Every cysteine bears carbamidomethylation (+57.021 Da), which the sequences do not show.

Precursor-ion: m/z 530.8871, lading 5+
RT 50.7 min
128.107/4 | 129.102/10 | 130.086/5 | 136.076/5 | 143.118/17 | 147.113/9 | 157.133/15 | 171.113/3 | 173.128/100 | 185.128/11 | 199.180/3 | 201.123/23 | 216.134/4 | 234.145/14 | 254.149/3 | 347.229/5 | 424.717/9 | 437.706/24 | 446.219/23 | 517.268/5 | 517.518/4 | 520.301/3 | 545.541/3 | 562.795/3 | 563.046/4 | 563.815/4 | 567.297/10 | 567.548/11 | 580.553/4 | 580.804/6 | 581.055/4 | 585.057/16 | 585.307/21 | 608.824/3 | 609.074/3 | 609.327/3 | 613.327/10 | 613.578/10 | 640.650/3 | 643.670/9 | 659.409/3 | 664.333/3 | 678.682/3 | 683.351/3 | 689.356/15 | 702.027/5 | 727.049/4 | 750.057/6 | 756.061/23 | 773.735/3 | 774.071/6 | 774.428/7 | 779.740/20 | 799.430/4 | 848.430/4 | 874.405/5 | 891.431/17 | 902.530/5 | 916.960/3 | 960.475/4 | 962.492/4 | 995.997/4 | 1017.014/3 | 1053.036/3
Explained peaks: 147.113 is y1 +K | 234.145 is y2 +S | 347.229 is y3 +L | 659.409 is y6 +QAL | 774.428 is y7 +D | 902.530 is y8 +K | 520.301 is y9^2 +H | 563.815 is y10^2 +S | 643.670 is y17^3 | 689.356 is y18^3 +H | 727.049 is y19^3 +L | 756.061 is y20^3 +S | 779.740 is y21^3 +A | 201.123 is b2 +SL | 129.102 is y1-H2O | 130.086 is y1-NH3 | 216.134 is y2-H2O | 173.128 is a2 | 157.133 is internal LA-CO | 185.128 is internal LA | 136.076 is Imm-Y
Putative peptide: SLLASLHTSRSAYHSHKDQALLSK [99%]
Mods: none
Elemental formula: C115H188N36O36
Theoretical neutral mass: 2649.3987 Da
Precursor error: +0.2 ppm
Matched intensity: 51%
Observed mass: 2649.399 Da
Residues the ladder does not order: S1-L2, T8-H14, Q19-L21

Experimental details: Digested with trypsin. The peptide ions were fragmented by HCD; the mass spectrometer was Orbitrap Exploris 480.